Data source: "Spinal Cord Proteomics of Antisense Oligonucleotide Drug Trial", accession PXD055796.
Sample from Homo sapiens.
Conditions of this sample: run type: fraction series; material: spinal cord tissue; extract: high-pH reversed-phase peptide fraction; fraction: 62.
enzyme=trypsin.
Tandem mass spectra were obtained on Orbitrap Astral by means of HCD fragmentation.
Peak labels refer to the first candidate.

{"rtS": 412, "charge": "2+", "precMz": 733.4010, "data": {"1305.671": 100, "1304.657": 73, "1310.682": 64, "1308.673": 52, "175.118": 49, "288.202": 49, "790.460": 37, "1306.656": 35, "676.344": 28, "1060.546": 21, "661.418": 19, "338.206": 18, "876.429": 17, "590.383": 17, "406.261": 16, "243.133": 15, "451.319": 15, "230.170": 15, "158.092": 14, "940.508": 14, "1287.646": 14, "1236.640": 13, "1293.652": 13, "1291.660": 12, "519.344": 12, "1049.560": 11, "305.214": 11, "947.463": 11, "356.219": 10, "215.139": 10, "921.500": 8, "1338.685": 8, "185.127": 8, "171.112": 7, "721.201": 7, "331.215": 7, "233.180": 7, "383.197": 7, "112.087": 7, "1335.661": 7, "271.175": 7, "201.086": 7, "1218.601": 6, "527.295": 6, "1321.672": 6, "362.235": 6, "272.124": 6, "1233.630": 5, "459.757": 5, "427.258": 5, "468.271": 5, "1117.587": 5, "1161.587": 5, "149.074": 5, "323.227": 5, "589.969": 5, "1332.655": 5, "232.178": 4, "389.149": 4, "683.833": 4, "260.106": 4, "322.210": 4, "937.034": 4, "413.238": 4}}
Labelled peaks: y1 175.118 | y2 288.202 | b5 790.460 | y5 676.344 | y9 1060.546 | b4 661.418 | y7 876.429 | b3 590.383 | b1 406.261 | y1-NH3 158.092 | b2 519.344 | b7 1049.560 | tag ion 305.214 | y8 947.463 | b6 921.500 | immonium R-NH3 112.087 | y2-NH3 271.175 | y4-H2O 527.295 | internal-AAE 272.124 | b8-NH3 1161.587 | internal-EMQ 389.149
Candidates:
1. [TMTpro]-TLAAEMQELR	99%
Bond coverage: 9 of 9; Protein match: Cell cycle and apoptosis regulator protein 2 (CCAR2, Q8N163); Residues: 856-865; Organism: Homo sapiens; Measured neutral mass: 1464.787 Da; Order not shown by the fragments: none